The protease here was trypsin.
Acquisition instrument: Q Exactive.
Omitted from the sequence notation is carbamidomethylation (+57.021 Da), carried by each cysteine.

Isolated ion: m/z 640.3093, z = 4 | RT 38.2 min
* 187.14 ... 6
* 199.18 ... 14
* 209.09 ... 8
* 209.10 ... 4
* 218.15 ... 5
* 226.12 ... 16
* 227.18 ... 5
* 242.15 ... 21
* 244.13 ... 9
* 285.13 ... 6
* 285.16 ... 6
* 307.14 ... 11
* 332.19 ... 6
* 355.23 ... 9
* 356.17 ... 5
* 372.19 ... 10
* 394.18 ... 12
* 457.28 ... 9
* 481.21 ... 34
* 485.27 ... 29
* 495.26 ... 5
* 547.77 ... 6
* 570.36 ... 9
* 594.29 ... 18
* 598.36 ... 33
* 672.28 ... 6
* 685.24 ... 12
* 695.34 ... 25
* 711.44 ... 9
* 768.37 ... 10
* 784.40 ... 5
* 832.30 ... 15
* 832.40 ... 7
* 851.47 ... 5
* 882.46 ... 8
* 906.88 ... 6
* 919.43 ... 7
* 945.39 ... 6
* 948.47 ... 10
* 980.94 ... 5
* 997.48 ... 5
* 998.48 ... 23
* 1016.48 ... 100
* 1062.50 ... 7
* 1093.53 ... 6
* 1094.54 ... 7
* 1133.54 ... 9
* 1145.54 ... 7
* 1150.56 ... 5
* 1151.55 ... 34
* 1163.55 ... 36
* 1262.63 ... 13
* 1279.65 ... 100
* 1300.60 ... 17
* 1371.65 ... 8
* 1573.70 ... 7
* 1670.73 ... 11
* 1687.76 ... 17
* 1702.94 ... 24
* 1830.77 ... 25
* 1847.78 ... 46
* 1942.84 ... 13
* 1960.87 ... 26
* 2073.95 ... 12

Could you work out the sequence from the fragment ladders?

Precursor m/z 640.3093 at 4+ works out to 2557.208 Da neutral mass.

The y ladder begins at 19.018 (water plus a proton) and is read from the C-terminus:
y2 307.14: +288.12 = tentatively C(+57.02) + K, order unknown
y3 394.18: +87.04 = S
y4 481.21: +87.03 = S
y5 594.29: +113.08 = L/I
y6 695.34: +101.05 = T
y7 832.40: +137.06 = H
y8 919.43: +87.03 = S
y9 1016.48: +97.05 = P
y10 1163.55: +147.07 = F
y11 1300.60: +137.05 = H
y12 1371.65: +71.05 = A
y14 1573.70: +202.05 = tentatively D + S, order unknown
y15 1687.76: +114.06 = N
y16 1847.78: +160.02 = C(+57.02)
y17 1960.87: +113.09 = L/I
y18 2073.95: +113.08 = L/I
Intact peptide (MH+) less the final y ion: 484.27 = a gap (residues unknown)

b ladder, read from the N-terminal end, beginning with a proton (1.007):
b2 244.13: +243.12 = tentatively D + K, or R + S, order unknown
b ion 372.19: +128.06 = tentatively Q, or A + G, order unknown
b ion 485.27: +113.08 = L/I
b ion 598.36: +113.09 = L/I
b ion 711.44: +113.08 = L/I

The steps fix [243.12][128.06]LLLCN[202.05]AHFPSHTLSS[288.12], where a mass stands for residues that they leave open. Leu and Ile weigh the same, so both are written L.

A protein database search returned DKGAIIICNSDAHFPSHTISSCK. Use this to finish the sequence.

DK weighs 243.122, for the gap of 243.12.
GA weighs 128.059, for the gap of 128.06.
SD weighs 202.059, for the gap of 202.05.
C[+57.0215]K weighs 288.126, for the gap of 288.12.
Total: 2557.205 Da calculated, 2557.208 Da from the precursor.

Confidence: very high, 99%
Fragment ions: 307.14 -> y2 | 394.18 -> y3 | 481.21 -> y4 | 594.29 -> y5 | 695.34 -> y6 | 832.40 -> y7 | 919.43 -> y8 | 1016.48 -> y9 | 1163.55 -> y10 | 1300.60 -> y11 | 1371.65 -> y12 | 1573.70 -> y14 | 1687.76 -> y15 | 1847.78 -> y16 | 1960.87 -> y17 | 980.94 -> y17++ | 2073.95 -> y18 | 244.13 -> b2 | 372.19 -> b4 | 485.27 -> b5 | 598.36 -> b6 | 711.44 -> b7 | 998.48 -> y9-H2O | 1145.54 -> y10-H2O | 1670.73 -> y15-NH3 | 1830.77 -> y16-NH3 | 1942.84 -> y17-H2O | 226.12 -> b2-H2O | 457.28 -> a5 | 570.36 -> a6 | 199.18 -> int(II-CO) | 209.10 -> int(AH) | 227.18 -> int(II) | 242.15 -> int(GAI) | 285.13 -> int(HF) | 355.23 -> int(GAII) | 356.17 -> int(AHF)